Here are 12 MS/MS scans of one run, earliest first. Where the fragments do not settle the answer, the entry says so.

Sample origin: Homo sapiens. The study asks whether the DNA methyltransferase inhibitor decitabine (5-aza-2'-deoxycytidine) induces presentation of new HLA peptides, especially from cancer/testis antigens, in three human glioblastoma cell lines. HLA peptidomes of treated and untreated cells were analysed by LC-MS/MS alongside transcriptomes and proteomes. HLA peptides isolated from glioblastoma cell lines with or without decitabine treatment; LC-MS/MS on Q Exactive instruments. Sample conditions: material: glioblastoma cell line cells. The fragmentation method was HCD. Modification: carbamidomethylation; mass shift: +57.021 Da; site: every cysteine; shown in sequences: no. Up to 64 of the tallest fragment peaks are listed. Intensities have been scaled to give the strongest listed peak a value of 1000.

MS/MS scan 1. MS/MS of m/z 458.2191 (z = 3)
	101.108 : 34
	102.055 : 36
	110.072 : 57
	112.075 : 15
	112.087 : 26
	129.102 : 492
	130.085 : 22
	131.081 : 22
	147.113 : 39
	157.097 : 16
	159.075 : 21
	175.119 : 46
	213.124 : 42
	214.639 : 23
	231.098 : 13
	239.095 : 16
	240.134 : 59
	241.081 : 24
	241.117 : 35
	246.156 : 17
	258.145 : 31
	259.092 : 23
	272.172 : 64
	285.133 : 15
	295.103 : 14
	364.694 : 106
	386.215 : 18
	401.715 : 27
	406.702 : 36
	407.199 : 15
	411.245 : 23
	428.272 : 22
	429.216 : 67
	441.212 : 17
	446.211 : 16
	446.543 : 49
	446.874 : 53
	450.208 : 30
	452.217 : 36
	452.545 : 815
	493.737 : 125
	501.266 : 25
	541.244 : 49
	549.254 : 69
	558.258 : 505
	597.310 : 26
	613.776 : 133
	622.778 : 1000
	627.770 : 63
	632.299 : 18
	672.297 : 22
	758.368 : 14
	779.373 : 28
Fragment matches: 175.119: y1+ | 272.172: y2+ | 428.272: y3+ | 214.639: y3++ | 364.694: y6++ | 429.216: y7++ | 493.737: y8++ | 558.258: y9++ | 622.778: y10++ | 258.145: b2+ | 411.245: y3-NH3+ | 597.310: y5-NH3+ | 549.254: y9-H2O++ | 613.776: y10-H2O++ | 240.134: b2-H2O+ | 241.117: b2-NH3+ | 101.108: a1+ | 452.217: precursor-H2O+++ | 452.545: precursor-NH3+++ | 231.098: internal-EE-CO | 241.081: internal-EE-H2O | 259.092: internal-EE | 102.055: imm. E | 112.087: imm. R-NH3
Best match: KEEEENGERPR
Conf.: strong
Could also be: none

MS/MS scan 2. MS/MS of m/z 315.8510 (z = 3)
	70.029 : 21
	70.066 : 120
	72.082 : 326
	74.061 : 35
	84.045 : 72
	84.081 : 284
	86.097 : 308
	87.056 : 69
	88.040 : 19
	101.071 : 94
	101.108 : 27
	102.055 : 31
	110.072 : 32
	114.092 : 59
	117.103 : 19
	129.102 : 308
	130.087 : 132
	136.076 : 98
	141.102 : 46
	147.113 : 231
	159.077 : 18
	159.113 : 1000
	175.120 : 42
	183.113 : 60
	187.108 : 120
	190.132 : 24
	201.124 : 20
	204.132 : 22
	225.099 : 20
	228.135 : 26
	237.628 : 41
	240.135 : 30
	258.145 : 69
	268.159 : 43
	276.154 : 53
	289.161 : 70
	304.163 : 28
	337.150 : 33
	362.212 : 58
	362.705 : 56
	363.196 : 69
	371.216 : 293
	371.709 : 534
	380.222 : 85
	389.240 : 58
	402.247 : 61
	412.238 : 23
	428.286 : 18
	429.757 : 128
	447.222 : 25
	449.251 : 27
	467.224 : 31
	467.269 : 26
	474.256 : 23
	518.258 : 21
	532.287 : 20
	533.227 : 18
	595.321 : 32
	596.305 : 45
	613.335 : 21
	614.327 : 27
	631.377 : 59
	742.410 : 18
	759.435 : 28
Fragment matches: 147.113: y1+ | 74.061: y1++ | 276.154: y2+ | 389.240: y3+ | 631.377: y5+ | 759.435: y6+ | 380.222: y6++ | 429.757: y7++ | 187.108: b2+ | 129.102: y1-H2O+ | 130.087: y1-NH3+ | 258.145: y2-H2O+ | 742.410: y6-NH3+ | 371.216: y6-H2O++ | 371.709: y6-NH3++ | 159.113: a2+ | 228.135: internal-VQ | 72.082: imm. V | 84.045: imm. E-H2O | 84.081: imm. K-NH3 | 86.097: imm. L/I | 87.056: imm. N | 101.071: imm. Q | 101.108: imm. K | 102.055: imm. E
Best match: SVQNKLEK
Conf.: very strong
Could also be: none

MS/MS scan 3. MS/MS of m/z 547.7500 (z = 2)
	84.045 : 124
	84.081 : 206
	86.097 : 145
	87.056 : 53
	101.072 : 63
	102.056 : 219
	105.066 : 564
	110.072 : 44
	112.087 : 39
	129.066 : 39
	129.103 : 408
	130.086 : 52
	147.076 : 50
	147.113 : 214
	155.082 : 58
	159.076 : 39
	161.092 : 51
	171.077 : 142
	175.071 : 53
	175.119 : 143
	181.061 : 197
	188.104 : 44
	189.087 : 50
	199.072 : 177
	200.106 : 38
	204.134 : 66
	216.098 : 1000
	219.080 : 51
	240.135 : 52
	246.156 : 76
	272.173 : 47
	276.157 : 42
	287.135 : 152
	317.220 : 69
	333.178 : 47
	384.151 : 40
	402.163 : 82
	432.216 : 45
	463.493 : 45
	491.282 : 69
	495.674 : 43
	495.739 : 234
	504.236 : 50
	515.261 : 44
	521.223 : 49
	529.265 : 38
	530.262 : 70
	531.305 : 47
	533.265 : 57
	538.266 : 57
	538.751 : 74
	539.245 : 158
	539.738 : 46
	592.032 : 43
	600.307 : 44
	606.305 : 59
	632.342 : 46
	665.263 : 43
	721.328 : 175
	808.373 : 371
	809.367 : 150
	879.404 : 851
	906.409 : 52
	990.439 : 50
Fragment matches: 147.113: y1+ | 204.134: y2+ | 317.220: y3+ | 491.282: y5+ | 606.305: y6+ | 808.373: y8+ | 879.404: y9+ | 504.236: y10++ | 216.098: b2+ | 287.135: b3+ | 129.103: y1-H2O+ | 130.086: y1-NH3+ | 990.439: y10-NH3+ | 199.072: b2-NH3+ | 188.104: a2+ | 538.751: precursor-H2O++ | 147.076: internal-SS-CO | 159.076: internal-AS | 175.071: internal-SS | 402.163: internal-QASD | 84.045: imm. Q-NH3 | 84.081: imm. K-NH3 | 86.097: imm. L/I | 101.072: imm. Q
Best match: SQASDDSSLGK
Conf.: strong
Could also be: none

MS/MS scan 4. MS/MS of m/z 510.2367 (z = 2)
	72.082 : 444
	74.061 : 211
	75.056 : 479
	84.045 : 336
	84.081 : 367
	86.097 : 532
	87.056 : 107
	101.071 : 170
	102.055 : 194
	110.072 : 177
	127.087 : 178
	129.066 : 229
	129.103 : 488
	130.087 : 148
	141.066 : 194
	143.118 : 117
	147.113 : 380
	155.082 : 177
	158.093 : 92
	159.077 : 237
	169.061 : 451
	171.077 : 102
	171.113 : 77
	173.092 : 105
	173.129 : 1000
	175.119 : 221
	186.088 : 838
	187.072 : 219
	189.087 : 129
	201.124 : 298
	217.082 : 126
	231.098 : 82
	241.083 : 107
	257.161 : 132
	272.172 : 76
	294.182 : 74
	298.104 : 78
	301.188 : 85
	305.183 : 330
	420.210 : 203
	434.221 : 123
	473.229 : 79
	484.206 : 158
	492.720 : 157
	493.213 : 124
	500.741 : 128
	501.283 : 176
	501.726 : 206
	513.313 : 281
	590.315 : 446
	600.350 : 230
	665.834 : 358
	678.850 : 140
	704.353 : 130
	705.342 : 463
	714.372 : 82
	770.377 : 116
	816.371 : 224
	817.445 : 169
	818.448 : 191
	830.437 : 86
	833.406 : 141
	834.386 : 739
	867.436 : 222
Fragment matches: 147.113: y1+ | 305.183: y3+ | 420.210: y4+ | 590.315: y6+ | 705.342: y7+ | 834.386: y8+ | 186.088: b2+ | 129.103: y1-H2O+ | 130.087: y1-NH3+ | 816.371: y8-H2O+ | 169.061: b2-NH3+ | 298.104: b3-NH3+ | 158.093: a2+ | 501.726: precursor-NH3++ | 74.061: imm. T | 84.045: imm. E-H2O | 84.081: imm. K-NH3 | 86.097: imm. L/I | 101.071: imm. Q | 102.055: imm. E
Best match: GQEN(+0.98)GLDGTK
Conf.: very strong
Could also be: none

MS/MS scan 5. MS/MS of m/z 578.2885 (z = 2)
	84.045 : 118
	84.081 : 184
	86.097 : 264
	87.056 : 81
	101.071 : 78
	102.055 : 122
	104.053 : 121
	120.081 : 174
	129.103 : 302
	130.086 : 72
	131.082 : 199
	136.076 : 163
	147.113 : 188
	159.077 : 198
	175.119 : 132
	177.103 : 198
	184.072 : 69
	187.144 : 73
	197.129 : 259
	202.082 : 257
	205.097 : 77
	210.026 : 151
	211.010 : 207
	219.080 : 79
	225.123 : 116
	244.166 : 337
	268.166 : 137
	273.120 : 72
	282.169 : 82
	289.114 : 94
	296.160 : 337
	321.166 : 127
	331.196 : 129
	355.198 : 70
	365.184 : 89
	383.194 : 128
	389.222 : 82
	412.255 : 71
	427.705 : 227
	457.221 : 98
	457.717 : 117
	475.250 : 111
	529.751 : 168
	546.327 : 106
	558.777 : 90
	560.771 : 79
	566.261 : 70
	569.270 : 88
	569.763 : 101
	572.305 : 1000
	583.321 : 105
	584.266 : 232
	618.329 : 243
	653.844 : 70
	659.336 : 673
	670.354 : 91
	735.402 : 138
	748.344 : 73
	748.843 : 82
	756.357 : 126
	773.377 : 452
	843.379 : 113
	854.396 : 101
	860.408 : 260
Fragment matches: 147.113: y1+ | 244.166: y2+ | 331.196: y3+ | 475.250: y5+ | 572.305: y6+ | 659.336: y7+ | 773.377: y8+ | 860.408: y9+ | 225.123: b2+ | 296.160: b3+ | 383.194: b4+ | 584.266: b6+ | 129.103: y1-H2O+ | 130.086: y1-NH3+ | 321.166: y7-H2O++ | 756.357: y8-NH3+ | 843.379: y9-NH3+ | 457.221: y10-H2O++ | 457.717: y10-NH3++ | 365.184: b4-H2O+ | 566.261: b6-H2O+ | 84.045: a1+ | 197.129: a2+ | 268.166: a3+ | 355.198: a4+ | 131.082: internal-AS-CO | 159.077: internal-AS | 184.072: internal-SN-H2O | 202.082: internal-SN | 273.120: internal-ASN | 289.114: internal-SNS | 84.081: imm. K-NH3 | 86.097: imm. L/I | 87.056: imm. N | 101.071: imm. Q
Best match: (-17.03)-QIASNSPGSSPK
Conf.: very strong
Could also be: none

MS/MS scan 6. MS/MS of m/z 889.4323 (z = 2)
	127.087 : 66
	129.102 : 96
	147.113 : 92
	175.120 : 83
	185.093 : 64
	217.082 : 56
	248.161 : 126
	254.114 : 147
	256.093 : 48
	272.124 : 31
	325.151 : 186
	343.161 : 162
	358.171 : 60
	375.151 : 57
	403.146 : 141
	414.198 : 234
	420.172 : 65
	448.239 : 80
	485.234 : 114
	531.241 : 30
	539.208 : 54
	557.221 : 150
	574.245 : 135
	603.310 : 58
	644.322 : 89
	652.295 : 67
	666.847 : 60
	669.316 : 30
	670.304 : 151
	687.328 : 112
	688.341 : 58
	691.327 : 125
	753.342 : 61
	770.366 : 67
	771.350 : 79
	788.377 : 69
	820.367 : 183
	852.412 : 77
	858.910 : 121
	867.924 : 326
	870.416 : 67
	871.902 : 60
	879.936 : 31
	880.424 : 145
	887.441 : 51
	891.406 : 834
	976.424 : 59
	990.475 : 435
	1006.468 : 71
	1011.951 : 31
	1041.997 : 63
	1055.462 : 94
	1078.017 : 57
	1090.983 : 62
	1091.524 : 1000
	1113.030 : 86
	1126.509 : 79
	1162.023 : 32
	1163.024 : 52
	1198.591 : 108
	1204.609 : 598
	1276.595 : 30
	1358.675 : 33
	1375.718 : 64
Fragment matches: 147.113: y1+ | 248.161: y2+ | 448.239: y4+ | 691.327: y6+ | 820.367: y7+ | 891.406: y8+ | 990.475: y9+ | 1091.524: y10+ | 1204.609: y11+ | 1375.718: y12+ | 217.082: b2+ | 403.146: b4+ | 574.245: b5+ | 687.328: b6+ | 788.377: b7+ | 887.441: b8+ | 129.102: y1-H2O+ | 1358.675: y12-NH3+ | 256.093: b3-H2O+ | 557.221: b5-NH3+ | 669.316: b6-H2O+ | 670.304: b6-NH3+ | 770.366: b7-H2O+ | 771.350: b7-NH3+ | 870.416: b8-NH3+ | 375.151: a4+ | 880.424: precursor-H2O++ | 358.171: internal-GEK(+43.01) | 414.198: internal-VAEN
Best match: DTGEK(+43.01)LTVAENEAETK
Conf.: strong
Could also be: none

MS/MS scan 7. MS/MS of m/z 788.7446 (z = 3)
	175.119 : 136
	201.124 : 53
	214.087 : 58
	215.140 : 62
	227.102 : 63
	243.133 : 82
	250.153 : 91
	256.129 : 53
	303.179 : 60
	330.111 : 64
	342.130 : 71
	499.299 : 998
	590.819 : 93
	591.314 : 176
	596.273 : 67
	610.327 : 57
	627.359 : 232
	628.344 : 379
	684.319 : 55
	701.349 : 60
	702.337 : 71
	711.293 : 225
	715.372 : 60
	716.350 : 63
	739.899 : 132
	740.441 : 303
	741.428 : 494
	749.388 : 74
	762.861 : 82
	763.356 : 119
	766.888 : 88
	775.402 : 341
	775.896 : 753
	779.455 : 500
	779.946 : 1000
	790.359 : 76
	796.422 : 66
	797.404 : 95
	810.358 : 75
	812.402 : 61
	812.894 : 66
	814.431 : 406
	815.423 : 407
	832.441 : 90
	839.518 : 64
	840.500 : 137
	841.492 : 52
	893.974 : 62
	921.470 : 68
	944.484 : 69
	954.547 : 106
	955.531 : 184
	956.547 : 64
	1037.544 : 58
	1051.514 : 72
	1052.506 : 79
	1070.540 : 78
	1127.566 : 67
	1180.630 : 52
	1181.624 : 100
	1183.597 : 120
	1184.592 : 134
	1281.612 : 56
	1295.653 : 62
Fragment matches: 175.119: y1+ | 303.179: y2+ | 499.299: y4+ | 250.153: y4++ | 628.344: y5+ | 741.428: y6+ | 840.500: y7+ | 955.531: y8+ | 1181.624: y10+ | 591.314: y10++ | 1295.653: y12+ | 775.896: y15++ | 832.441: y16++ | 701.349: b6+ | 814.431: b7+ | 1183.597: b12+ | 762.861: b15++ | 812.402: b16++ | 766.888: y15-H2O++ | 684.319: b6-NH3+ | 796.422: b7-H2O+ | 797.404: b7-NH3+ | 215.140: internal-LQ(+0.98)-CO | 227.102: internal-PE | 243.133: internal-LQ(+0.98) | 256.129: internal-PGT | 342.130: internal-PED | 763.356: b15++ isotope | 1184.592: b12+ isotope
Best match: VKEESQLPGTGGPEDVLQ(+0.98)PVQR
Conf.: very strong
Could also be: none

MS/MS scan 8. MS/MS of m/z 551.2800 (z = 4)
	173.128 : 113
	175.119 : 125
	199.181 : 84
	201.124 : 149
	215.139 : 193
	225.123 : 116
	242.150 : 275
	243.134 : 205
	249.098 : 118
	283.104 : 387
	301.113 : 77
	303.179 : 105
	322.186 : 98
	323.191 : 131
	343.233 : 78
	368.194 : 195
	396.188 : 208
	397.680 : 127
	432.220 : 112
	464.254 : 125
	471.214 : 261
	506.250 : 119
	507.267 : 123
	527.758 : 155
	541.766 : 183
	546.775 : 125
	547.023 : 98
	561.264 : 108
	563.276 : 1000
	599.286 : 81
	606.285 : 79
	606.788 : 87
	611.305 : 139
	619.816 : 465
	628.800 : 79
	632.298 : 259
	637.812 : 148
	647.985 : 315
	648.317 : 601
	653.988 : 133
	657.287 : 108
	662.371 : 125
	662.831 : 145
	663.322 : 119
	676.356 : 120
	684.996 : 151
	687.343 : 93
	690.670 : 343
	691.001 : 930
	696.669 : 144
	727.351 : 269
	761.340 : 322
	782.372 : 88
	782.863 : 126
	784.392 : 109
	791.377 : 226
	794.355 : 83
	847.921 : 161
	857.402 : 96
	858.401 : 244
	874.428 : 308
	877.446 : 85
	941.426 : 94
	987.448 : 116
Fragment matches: 175.119: y1+ | 303.179: y3+ | 432.220: y4+ | 561.264: y5+ | 632.298: y6+ | 761.340: y7+ | 874.428: y8+ | 506.250: y9++ | 541.766: y10++ | 606.285: y11++ | 662.831: y12++ | 727.351: y13++ | 791.377: y14++ | 847.921: y15++ | 611.305: y16+++ | 653.988: y17+++ | 696.669: y18+++ | 242.150: b2+ | 507.267: b4+ | 877.446: b7+ | 857.402: y8-NH3+ | 782.372: y14-H2O++ | 782.863: y14-NH3++ | 225.123: b2-NH3+ | 546.775: precursor-NH3++++ | 322.186: internal-AHL | 547.023: precursor-NH3++++ isotope | 606.788: y11++ isotope | 858.401: y8-NH3+ isotope
Best match: LQQHIQELEAHLEAEEGAR selected as M+1
Conf.: strong
Could also be: none

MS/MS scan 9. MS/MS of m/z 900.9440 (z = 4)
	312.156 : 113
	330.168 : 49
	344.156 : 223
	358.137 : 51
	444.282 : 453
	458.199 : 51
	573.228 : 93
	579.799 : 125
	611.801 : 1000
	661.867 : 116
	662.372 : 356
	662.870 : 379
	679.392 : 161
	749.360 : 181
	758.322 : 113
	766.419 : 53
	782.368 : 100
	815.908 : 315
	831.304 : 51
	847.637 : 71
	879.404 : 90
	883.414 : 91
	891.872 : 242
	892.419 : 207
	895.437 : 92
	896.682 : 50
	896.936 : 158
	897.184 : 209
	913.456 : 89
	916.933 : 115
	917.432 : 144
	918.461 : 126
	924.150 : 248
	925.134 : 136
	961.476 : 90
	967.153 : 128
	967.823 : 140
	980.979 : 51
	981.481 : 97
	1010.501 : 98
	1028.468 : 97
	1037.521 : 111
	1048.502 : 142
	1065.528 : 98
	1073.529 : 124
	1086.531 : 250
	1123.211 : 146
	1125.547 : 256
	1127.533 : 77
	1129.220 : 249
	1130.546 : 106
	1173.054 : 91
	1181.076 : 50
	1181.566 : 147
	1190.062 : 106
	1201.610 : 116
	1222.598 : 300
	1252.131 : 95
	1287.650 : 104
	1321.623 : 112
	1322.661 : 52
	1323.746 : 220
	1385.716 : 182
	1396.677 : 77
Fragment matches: 679.392: y5+ | 766.419: y6+ | 913.456: y7+ | 1028.468: y8+ | 1125.547: y9+ | 1222.598: y10+ | 611.801: y10++ | 1396.677: y12+ | 749.360: y13++ | 916.933: y16++ | 980.979: y17++ | 1037.521: y18++ | 1201.610: y21++ | 1252.131: y22++ | 1287.650: y23++ | 1385.716: y25++ | 924.150: y25+++ | 967.153: y26+++ | 1048.502: y28+++ | 1086.531: y29+++ | 1129.220: y30+++ | 344.156: b3+ | 458.199: b4+ | 573.228: b5+ | 831.304: b7+ | 1190.062: b22++ | 662.372: y5-NH3+ | 895.437: y7-H2O+ | 579.799: y10-CH4SO++ | 1181.076: b22-H2O++ | 1181.566: b22-NH3++ | 896.682: precursor-NH3++++ | 358.137: internal-QND | 896.936: precursor-NH3++++ isotope | 897.184: precursor-NH3++++ 2nd isotope | 917.432: y16++ isotope | 981.481: y17++ isotope
Best match: SQQNDEEPVATSQLLKPHTTSSPPDM(+15.99)SPFFLR
Conf.: very strong
Could also be: none

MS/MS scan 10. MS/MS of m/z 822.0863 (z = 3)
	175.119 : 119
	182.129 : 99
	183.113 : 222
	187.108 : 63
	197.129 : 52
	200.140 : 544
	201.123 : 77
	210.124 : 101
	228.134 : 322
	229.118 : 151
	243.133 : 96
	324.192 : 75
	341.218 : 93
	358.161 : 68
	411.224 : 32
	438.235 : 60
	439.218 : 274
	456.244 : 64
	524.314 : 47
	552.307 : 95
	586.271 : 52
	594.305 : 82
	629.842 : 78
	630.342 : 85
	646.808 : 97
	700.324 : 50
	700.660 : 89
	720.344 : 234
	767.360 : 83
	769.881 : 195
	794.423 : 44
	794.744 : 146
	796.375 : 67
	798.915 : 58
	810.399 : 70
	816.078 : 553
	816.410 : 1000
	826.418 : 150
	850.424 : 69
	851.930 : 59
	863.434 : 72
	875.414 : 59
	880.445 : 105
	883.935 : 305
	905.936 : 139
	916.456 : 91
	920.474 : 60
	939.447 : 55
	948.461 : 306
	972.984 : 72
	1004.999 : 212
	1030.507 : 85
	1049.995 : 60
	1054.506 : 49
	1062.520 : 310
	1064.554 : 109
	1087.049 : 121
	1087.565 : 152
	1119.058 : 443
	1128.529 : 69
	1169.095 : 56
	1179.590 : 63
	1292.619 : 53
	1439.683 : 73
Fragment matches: 175.119: y1+ | 1292.619: y11+ | 646.808: y11++ | 1439.683: y12+ | 720.344: y12++ | 769.881: y13++ | 826.418: y14++ | 883.935: y15++ | 948.461: y16++ | 1004.999: y17++ | 1062.520: y18++ | 1119.058: y19++ | 228.134: b2+ | 341.218: b3+ | 456.244: b4+ | 794.423: y14-CH4SO++ | 875.414: y15-NH3++ | 916.456: y16-CH4SO++ | 939.447: y16-H2O++ | 1030.507: y18-CH4SO++ | 1087.049: y19-CH4SO++ | 210.124: b2-H2O+ | 324.192: b3-NH3+ | 438.235: b4-H2O+ | 439.218: b4-NH3+ | 552.307: b5-NH3+ | 796.375: b7-NH3+ | 200.140: a2+ | 816.078: precursor-H2O+++ | 816.410: precursor-NH3+++ | 201.123: internal-LD-CO | 229.118: internal-LD | 243.133: internal-LE | 358.161: internal-DLE
Best match: QVLDLEDLVFTQGSHFM(+15.99)ANKR
Conf.: very strong
Could also be: none

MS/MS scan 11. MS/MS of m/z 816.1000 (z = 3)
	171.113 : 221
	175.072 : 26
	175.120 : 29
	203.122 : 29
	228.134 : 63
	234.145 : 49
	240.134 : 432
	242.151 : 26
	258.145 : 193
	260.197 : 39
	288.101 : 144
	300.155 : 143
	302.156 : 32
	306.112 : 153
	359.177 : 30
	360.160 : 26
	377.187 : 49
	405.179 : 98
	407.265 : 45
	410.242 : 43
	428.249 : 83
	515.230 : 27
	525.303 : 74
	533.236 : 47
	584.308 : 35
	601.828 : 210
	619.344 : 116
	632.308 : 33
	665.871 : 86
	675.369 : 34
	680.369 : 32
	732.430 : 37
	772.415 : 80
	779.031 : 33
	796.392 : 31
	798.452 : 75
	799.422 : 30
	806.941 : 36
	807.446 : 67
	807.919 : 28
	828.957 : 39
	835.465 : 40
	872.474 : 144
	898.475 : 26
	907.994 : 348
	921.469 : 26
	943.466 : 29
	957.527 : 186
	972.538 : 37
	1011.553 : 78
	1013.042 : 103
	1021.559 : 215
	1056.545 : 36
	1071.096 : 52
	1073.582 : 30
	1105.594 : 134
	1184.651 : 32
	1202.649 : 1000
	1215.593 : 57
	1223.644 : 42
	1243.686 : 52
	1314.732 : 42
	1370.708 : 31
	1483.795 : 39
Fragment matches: 234.145: y2+ | 835.465: y8+ | 972.538: y9+ | 1073.582: y10+ | 1243.686: y12+ | 1314.732: y13+ | 772.415: y15++ | 828.957: y16++ | 872.474: y17++ | 907.994: y18++ | 957.527: y19++ | 1021.559: y20++ | 1071.096: y21++ | 175.072: b2+ | 306.112: b3+ | 405.179: b4+ | 533.236: b5+ | 632.308: b6+ | 1056.545: y10-NH3+ | 1013.042: y20-NH3++ | 288.101: b3-H2O+ | 515.230: b5-H2O+ | 377.187: a4+ | 1223.644: precursor++ | 240.134: internal-VAS-H2O | 242.151: internal-AGL | 258.145: internal-VAS | 359.177: internal-MVQ
Best match: SSMVQVASITQAGLTHGINFAVSK
Conf.: very strong
Could also be: none

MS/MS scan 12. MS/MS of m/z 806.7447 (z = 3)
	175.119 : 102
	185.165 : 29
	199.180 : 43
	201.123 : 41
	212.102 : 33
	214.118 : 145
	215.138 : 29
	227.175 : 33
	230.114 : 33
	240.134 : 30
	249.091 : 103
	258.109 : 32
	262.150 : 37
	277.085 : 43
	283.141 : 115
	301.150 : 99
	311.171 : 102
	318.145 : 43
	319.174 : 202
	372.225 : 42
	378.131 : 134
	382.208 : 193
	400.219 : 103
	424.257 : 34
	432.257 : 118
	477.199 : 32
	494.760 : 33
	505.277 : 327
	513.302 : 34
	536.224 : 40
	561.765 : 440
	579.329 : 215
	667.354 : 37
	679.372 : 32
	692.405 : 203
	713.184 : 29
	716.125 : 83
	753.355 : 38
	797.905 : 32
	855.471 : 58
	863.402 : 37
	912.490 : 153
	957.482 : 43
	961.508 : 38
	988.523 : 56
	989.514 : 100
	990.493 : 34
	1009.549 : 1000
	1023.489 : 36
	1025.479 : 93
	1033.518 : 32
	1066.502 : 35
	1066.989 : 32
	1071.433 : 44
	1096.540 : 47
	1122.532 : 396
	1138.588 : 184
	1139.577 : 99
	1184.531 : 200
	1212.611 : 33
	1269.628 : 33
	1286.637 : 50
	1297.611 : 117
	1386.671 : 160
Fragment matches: 175.119: y1+ | 262.150: y2+ | 319.174: y3+ | 432.257: y4+ | 579.329: y5+ | 692.405: y6+ | 855.471: y7+ | 912.490: y8+ | 1009.549: y9+ | 505.277: y9++ | 1138.588: y10+ | 1386.671: y12+ | 214.118: b3+ | 301.150: b4+ | 400.219: b5+ | 513.302: b6+ | 283.141: b4-H2O+ | 382.208: b5-H2O+ | 372.225: a5+ | 201.123: internal-VT | 212.102: internal-AAS-H2O | 215.138: internal-LT | 230.114: internal-AAS | 249.091: internal-TM(+15.99) | 277.085: internal-M(+15.99)E | 318.145: internal-SMV | 378.131: internal-TM(+15.99)E | 477.199: internal-VTM(+15.99)E
Best match: AAASVLTTSMVTM(+15.99)EPGYLFLGSR
Conf.: moderate
Could also be: AAASVLTTSM(+15.99)VTMEPGYLFLGSR [very weak]